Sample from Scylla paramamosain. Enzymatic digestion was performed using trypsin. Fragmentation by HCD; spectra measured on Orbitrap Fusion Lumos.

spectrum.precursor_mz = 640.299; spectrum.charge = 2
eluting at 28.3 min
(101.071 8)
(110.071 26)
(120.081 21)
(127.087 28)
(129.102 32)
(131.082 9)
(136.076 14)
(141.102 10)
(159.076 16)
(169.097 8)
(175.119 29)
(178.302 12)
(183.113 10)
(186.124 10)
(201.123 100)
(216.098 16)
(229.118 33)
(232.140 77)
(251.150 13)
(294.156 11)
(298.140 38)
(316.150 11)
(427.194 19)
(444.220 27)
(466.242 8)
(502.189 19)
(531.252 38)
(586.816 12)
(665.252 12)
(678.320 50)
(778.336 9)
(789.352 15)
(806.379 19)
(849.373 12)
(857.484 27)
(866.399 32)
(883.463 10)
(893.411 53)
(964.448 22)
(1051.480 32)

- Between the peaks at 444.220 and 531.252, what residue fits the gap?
  The difference is 87.032, which corresponds to serine (S), residue mass 87.032.

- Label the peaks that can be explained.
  [(175.119, "y1"), (232.140, "y2"), (444.220, "y4"), (531.252, "y5"), (678.320, "y6"), (806.379, "y7"), (893.411, "y8"), (964.448, "y9"), (1051.480, "y10"), (229.118, "b2"), (316.150, "b3"), (427.194, "y4-NH3"), (789.352, "y7-NH3"), (298.140, "b3-H2O"), (201.123, "a2"), (131.082, "internal SA-CO"), (159.076, "internal SA"), (216.098, "internal SQ"), (101.071, "imm Q"), (120.081, "imm F")]

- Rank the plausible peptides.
  - DLSASQFSPDGR, 99%

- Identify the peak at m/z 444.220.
  Peak m/z 444.220 -> y4: the last 4 residues (PDGR), charge 1+.

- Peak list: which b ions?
  b2 and b3.

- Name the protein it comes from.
  Proteasome subunit alpha type (O3P69_015101, A0AAW0T3A2), residues 9 to 20.

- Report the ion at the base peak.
  The annotation at m/z 201.123 is a2, which stands for the first 2 residues (DL), charge 1+, minus CO.